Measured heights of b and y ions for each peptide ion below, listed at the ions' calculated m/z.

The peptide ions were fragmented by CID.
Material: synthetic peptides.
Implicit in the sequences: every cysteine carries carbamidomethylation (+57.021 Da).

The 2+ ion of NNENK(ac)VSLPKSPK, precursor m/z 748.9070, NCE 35
229.0931; 3 = b2 / 244.1656; 10 = y2 / 331.1976; 19 = y3 / 358.1357; 3 = b3 / 428.2686; 3 = y8 2+ /
459.2926; 2 = y4 / 472.1786; 5 = b4 / 513.3213; 6 = y9 2+ / 519.7643; 1 = b9 2+ / 556.3453; 100 = y5 /
570.3428; 9 = y10 2+ / 583.8118; 2 = b10 2+ / 627.3279; 4 = b11 2+ / 634.8641; 16 = y11 2+ / 642.2842; 21 = b5 /
669.4294; 13 = y6 / 675.8542; 2 = b12 2+ / 691.8856; 12 = y12 2+ / 741.3526; 9 = b6 / 756.4614; 34 = y7 /
828.3846; 3 = b7 / 855.5298; 37 = y8 / 941.4687; 19 = b8 / 1025.6354; 13 = y9 / 1139.6783; 22 = y10 /
1166.6165; 3 = b10 / 1253.6484; 17 = b11 / 1268.7208; 6 = y11 / 1350.7012; 1 = b12

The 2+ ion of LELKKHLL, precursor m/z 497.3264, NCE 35
243.1339; 32 = b2 / 245.1860; 12 = y2 / 319.7210; 4 = y5 2+ / 356.2180; 10 = b3 / 375.2371; 2 = b6 2+ /
376.2631; 55 = y6 2+ / 382.2449; 28 = y3 / 431.7791; 100 = b7 2+ / 440.7844; 80 = y7 2+ / 484.3130; 4 = b4 /
510.3398; 12 = y4 / 612.4079; 14 = b5 / 638.4348; 17 = y5 / 749.4669; 5 = b6 / 751.5189; 36 = y6 /
862.5509; 9 = b7 / 880.5615; 3 = y7

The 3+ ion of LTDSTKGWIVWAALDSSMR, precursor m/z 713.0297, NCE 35
298.1288; 2 = y5 2+ / 306.1594; 16 = y2 / 330.1660; 2 = b3 / 354.6709; 2 = y6 2+ / 390.1895; 2 = y7 2+ /
393.1915; 26 = y3 / 417.1980; 3 = b4 / 425.7080; 3 = y8 2+ / 445.2243; 2 = b8 2+ / 480.2235; 71 = y4 /
501.7664; 7 = b9 2+ / 518.2457; 3 = b5 / 518.7477; 31 = y9 2+ / 551.3006; 14 = b10 2+ / 568.2819; 9 = y10 2+ /
595.2504; 95 = y5 / 624.8239; 7 = y11 2+ / 644.3402; 50 = b11 2+ / 646.3406; 11 = b6 / 679.8588; 100 = b12 2+ /
703.3621; 4 = b7 / 708.3345; 19 = y6 / 746.3743; 2 = y13 2+ / 771.9194; 61 = b14 2+ / 779.3716; 88 = y7 /
810.4218; 4 = y14 2+ / 829.4329; 61 = b15 2+ / 850.4088; 44 = y8 / 860.9456; 4 = y15 2+ / 872.9489; 42 = b16 2+ /
889.4414; 9 = b8 / 904.4616; 4 = y16 2+ / 916.4649; 8 = b17 2+ / 961.9751; 8 = y17 2+ / 981.9851; 5 = b18 2+ /
1002.5255; 17 = b9 / 1012.4990; 4 = y18 2+ / 1036.4880; 19 = y9 / 1101.5939; 30 = b10 / 1135.5564; 3 = y10 /
1287.6732; 4 = b11 / 1358.7103; 2 = b12 / 1429.7474; 2 = b13

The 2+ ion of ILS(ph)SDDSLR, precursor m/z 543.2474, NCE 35
175.1190; 5 = y1 / 227.1754; 34 = b2 / 245.6346; 1 = y4 2+ / 288.2030; 5 = y2 / 346.6641; 3 = y6 2+ /
375.2350; 10 = y3 / 394.1738; 14 = b3 / 430.1633; 6 = y7 2+ / 481.2058; 1 = b4 / 486.7053; 32 = y8 2+ /
490.2620; 11 = y4 / 596.2327; 5 = b5 / 605.2889; 11 = y5 / 692.3210; 27 = y6 / 711.2597; 4 = b6 /
798.2917; 1 = b7 / 859.3193; 100 = y7 / 911.3758; 2 = b8 / 972.4034; 6 = y8